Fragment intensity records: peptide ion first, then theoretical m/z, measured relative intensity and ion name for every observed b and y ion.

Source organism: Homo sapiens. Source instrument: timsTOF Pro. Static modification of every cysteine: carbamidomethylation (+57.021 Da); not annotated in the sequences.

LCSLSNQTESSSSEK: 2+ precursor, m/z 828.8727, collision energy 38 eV
#1 361.154  0.939 b3
#2 474.238  0.293 b4
#3 537.251  0.342 y5
#4 561.270  1.000 b5
#5 624.284  0.146 y6
#6 753.326  0.134 y7
#7 854.374  0.646 y8
#8 904.419  0.659 b8
#9 982.432  0.317 y9
#10 1096.475  0.854 y10
#11 1120.494  0.244 b10
#12 1183.507  0.512 y11
#13 1296.591  0.476 y12
#14 1383.623  0.146 y13

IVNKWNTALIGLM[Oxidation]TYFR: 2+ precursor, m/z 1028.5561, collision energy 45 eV
#1 322.187  1.000 y2
#2 327.203  0.647 b3
#3 455.298  0.598 b4
#4 485.251  0.598 y3
#5 586.298  0.529 y4
#6 641.377  0.627 b5
#7 733.334  0.382 y5
#8 755.420  0.216 b6
#9 846.418  0.471 y6
#10 903.439  0.461 y7
#11 927.505  0.471 b8
#12 1016.523  0.118 y8
#13 1040.589  0.392 b9
#14 1129.607  0.235 y9
#15 1153.673  0.196 b10
#16 1200.645  0.216 y10
#17 1210.694  0.510 b11
#18 1301.692  0.382 y11
#19 1415.735  0.382 y12
#20 1601.814  0.618 y13

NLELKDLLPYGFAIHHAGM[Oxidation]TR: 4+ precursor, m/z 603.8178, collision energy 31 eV
#1 228.134  0.217 b2
#2 276.134  0.125 y5²⁺
#3 276.167  0.200 y2
#4 344.663  0.375 y6²⁺
#5 357.177  0.529 b3
#6 413.193  0.358 y7²⁺
#7 469.735  0.367 y8²⁺
#8 470.261  0.092 b4
#9 470.279  0.108 b8²⁺
#10 480.223  0.213 y4
#11 505.253  0.363 y9²⁺
#12 518.805  0.279 b9²⁺
#13 551.261  0.417 y5
#14 578.788  0.292 y10²⁺
#15 598.356  0.275 b5
#16 600.337  0.183 b10²⁺
#17 607.298  0.846 y11²⁺
#18 688.320  0.421 y6
#19 688.830  0.596 y12²⁺
#20 713.383  1.000 b6
#21 737.356  0.792 y13²⁺
#22 793.898  0.321 y14²⁺
#23 825.378  0.658 y7
#24 826.467  0.329 b7
#25 850.440  0.121 y15²⁺
#26 907.954  0.296 y16²⁺
#27 938.463  0.204 y8
#28 939.551  0.300 b8
#29 995.531  0.042 b18²⁺
#30 1009.500  0.142 y9
#31 1149.607  0.083 y20²⁺
#32 1213.589  0.188 y11